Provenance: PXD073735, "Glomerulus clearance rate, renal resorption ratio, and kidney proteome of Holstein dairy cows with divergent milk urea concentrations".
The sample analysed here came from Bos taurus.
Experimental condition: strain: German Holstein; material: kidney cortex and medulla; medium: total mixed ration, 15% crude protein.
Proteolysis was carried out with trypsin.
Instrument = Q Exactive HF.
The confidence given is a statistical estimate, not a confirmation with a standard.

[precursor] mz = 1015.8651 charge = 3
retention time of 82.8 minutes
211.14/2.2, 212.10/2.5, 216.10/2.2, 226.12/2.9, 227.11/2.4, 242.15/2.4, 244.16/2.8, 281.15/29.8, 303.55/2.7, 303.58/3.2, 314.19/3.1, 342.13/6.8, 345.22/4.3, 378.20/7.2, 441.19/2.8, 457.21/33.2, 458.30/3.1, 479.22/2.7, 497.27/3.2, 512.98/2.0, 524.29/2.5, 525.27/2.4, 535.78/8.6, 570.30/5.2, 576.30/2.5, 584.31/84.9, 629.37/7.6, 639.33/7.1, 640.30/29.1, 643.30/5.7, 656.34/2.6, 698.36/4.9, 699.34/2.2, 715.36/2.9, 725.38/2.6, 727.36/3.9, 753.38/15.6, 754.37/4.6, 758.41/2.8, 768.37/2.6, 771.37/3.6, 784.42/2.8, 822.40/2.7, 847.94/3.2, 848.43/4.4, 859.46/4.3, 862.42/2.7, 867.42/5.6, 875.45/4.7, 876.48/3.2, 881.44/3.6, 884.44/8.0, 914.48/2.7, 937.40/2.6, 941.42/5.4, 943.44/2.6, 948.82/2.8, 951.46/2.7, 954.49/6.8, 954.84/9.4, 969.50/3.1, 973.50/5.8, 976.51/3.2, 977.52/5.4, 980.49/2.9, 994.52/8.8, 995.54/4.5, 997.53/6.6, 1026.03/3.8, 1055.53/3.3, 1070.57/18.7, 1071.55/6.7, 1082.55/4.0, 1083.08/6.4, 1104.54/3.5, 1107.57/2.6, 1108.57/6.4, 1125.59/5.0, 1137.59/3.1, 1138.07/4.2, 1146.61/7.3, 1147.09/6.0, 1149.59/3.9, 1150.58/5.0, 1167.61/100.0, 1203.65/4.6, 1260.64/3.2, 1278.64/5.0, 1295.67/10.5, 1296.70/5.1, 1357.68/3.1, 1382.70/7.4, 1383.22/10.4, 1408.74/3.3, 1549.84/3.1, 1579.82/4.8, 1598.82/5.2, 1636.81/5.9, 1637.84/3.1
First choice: AIPPFDIQIIDDKGNIQPPNTEGNIGIR (0.90)
Formula: C135H217N37O43; Backbone bonds with an ion: 18 of 27; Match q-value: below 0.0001; Organism: Bos taurus; Residues whose order the peaks leave open: A1-I2, P4-F5, D6-I7, D11-K13, G14-N15, G23-N24, G26-R28
Marked peaks:
1167.61 → y(11)
584.31 → y(11)++
457.21 → PPFD internal
1070.57 → y(10)
753.38 → y(14)-NH3++
1295.67 → y(12)
535.78 → y(10)++
629.37 → y(6)
1382.70 → y(25)++
1146.61 → y(21)++
639.33 → y(12)-H2O++
954.49 → y(26)+++
973.50 → y(9)
570.30 → PPFDI internal
1150.58 → y(11)-NH3
1278.64 → y(12)-NH3
1579.82 → y(15)
995.54 → b(9)
345.22 → y(3)
859.46 → y(8)
1138.07 → y(21)-NH3++
1082.55 → y(20)++
1149.59 → y(11)-H2O
1026.03 → y(19)++
1408.74 → y(13)
1260.64 → y(23)++
1637.84 → b(15)
1137.59 → y(21)-H2O++
969.50 → y(18)++
458.30 → y(4)
226.12 → QP internal
758.41 → y(7)
725.38 → b(13)-NH3++
212.10 → PN internal
242.15 → IQ internal
216.10 → NT internal
211.14 → IP internal